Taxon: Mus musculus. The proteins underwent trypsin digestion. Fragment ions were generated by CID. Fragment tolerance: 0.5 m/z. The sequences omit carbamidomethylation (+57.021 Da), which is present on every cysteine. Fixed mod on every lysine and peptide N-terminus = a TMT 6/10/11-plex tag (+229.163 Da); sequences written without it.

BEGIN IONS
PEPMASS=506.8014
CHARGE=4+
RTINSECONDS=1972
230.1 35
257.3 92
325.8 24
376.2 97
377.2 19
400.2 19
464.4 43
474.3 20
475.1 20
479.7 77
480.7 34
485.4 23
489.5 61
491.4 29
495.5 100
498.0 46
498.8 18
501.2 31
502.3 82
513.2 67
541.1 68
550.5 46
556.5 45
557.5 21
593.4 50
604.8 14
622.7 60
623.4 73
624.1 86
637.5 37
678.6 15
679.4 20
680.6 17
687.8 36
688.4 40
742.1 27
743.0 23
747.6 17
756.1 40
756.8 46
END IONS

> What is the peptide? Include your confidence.
KVIQWCTHHK (confidence 99%)

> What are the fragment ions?
325.8: y3++, 376.2: y1+, 377.2: y1+ isotope, 400.2: b3++, 464.4: b4++, 502.3: parent-H2O++++, 513.2: y2+, 550.5: b9+++, 637.5: b6++, 679.4: b7-NH3++ or b7-H2O++, 688.4: b7++, 747.6: b8-H2O++, 756.8: b8++

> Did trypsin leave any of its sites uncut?
It contains 1, located after K1.